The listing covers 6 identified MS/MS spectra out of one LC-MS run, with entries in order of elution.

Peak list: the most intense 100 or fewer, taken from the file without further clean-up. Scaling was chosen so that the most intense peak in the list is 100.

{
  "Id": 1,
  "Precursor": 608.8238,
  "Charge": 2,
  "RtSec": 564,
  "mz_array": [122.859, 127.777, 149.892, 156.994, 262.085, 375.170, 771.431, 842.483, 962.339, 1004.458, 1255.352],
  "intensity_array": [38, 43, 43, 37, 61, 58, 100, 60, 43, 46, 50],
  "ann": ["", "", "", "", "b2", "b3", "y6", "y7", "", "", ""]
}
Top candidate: M[+15.9949]NIAPEEIKR
Confidence in the match: 0.90
Calculated monoisotopic mass: 1215.6282 Da
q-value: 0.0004
Protein match: (4Fe-4S)-binding protein (CPZ25_012140, A0A4P9CB53)
Protein's organism: Eubacterium maltosivorans
Observed mass: 1215.633 Da
Residues whose order the peaks leave open: M1-N2, P5-R10

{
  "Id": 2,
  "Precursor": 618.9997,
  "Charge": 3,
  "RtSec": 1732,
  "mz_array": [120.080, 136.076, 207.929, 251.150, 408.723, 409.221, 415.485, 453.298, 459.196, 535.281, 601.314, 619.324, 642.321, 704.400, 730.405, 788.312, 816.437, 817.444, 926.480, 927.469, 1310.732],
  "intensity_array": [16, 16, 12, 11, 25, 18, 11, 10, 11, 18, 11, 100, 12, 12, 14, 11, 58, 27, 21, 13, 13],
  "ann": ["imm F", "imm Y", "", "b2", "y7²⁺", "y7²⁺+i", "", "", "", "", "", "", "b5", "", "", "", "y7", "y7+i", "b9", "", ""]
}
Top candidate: HLIYDIGGGIPGDRPFK
Confidence in the match: 0.90
Calculated monoisotopic mass: 1853.9788 Da
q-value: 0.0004
Protein match: NADH-quinone oxidoreductase subunit NuoF (CPZ25_002045, A0A4P9C6C5)
Protein's organism: Eubacterium maltosivorans
Observed mass: 1853.977 Da
Residues whose order the peaks leave open: H1-L2, I3-D5, I6-G9, P11-K17

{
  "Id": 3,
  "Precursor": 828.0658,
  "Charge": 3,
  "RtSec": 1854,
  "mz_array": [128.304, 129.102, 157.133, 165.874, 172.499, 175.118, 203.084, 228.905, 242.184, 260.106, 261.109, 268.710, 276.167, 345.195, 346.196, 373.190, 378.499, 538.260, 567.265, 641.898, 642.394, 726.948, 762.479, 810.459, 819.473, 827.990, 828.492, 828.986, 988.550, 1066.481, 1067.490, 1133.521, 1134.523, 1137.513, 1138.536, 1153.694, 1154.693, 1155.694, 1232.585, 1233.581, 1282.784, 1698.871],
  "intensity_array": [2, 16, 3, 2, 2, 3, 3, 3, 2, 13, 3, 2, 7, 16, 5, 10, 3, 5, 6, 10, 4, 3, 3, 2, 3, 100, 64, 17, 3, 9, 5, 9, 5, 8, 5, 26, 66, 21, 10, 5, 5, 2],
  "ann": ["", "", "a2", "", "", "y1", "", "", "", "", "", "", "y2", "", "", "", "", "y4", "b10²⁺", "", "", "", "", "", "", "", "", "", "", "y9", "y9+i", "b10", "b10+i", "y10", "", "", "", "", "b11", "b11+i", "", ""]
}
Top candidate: AIERTENGFDVIAGEDQVFDTR
Confidence in the match: 0.90
Calculated monoisotopic mass: 2481.1772 Da
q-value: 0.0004
Protein match: FAD/NAD(P)-binding oxidoreductase (CPZ25_014625, A0A4P9CA88)
Protein's organism: Eubacterium maltosivorans
Observed mass: 2481.176 Da
Residues whose order the peaks leave open: A1-D10, G14-V18, F19-D20

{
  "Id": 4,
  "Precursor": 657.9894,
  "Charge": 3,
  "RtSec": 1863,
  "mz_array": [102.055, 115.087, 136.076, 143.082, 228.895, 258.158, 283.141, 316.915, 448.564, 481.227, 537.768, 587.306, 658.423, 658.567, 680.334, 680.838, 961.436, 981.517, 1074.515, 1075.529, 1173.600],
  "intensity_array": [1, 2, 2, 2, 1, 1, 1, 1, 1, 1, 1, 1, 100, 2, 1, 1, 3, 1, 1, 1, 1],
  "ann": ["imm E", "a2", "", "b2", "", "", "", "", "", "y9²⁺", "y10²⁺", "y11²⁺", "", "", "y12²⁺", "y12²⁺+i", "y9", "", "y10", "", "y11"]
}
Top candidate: AAENNLWVIDAGHFGTEK
Confidence in the match: 0.90
Calculated monoisotopic mass: 1970.9486 Da
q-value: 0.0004
Protein match: GTP cyclohydrolase 1 type 2 homolog (CPZ25_002820, A0A4P9C4P2)
Protein's organism: Eubacterium maltosivorans
Observed mass: 1970.946 Da
Residues whose order the peaks leave open: E3-L6, D10-K18

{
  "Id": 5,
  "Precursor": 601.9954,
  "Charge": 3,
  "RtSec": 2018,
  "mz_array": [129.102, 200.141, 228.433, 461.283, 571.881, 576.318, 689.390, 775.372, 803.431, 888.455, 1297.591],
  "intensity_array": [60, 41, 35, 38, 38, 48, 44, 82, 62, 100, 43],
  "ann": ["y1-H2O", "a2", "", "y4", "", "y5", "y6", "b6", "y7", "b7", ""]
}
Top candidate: NLRFEDLLNLDSARK
Confidence in the match: 0.90
Calculated monoisotopic mass: 1802.9639 Da
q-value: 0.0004
Protein match: Adenylosuccinate synthetase (purA, A0A4P9C7V0)
Protein's organism: Eubacterium maltosivorans
Observed mass: 1802.964 Da
Residues whose order the peaks leave open: N1-D6, S12-K15

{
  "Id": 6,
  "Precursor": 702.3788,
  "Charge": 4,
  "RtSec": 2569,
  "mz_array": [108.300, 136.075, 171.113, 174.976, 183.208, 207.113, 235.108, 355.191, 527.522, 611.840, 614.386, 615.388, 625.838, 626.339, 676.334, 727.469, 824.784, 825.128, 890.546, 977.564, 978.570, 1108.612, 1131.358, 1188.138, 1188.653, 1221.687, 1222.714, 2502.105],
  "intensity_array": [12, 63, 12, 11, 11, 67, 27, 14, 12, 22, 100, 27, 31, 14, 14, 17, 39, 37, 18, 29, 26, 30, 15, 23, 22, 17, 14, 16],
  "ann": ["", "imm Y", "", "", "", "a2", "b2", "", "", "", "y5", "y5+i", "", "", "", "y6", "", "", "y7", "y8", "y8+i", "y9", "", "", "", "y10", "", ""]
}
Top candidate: AYTPPVLSKEQEEIIMSYLPEKLK
Confidence in the match: 0.90
Calculated monoisotopic mass: 2805.4874 Da
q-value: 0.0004
Protein match: Trimethylamine methyltransferase (CPZ25_014370, A0A4P9CC87)
Protein's organism: Eubacterium maltosivorans
Observed mass: 2805.486 Da
Residues whose order the peaks leave open: A1-Y2, T3-I14, P20-K24

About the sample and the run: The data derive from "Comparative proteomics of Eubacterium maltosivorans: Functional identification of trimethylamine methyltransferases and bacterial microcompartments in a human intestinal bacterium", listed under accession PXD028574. The specimen is from Eubacterium maltosivorans. Recorded for this sample: material: cells; medium: basal medium with 2.5 g/L peptone and 2.5 g/L yeast extract; treatment: betaine; dose: 20 mM; time: late exponential phase. The proteins were cleaved with trypsin. Instrument = Orbitrap Exploris 480; fragmentation = HCD.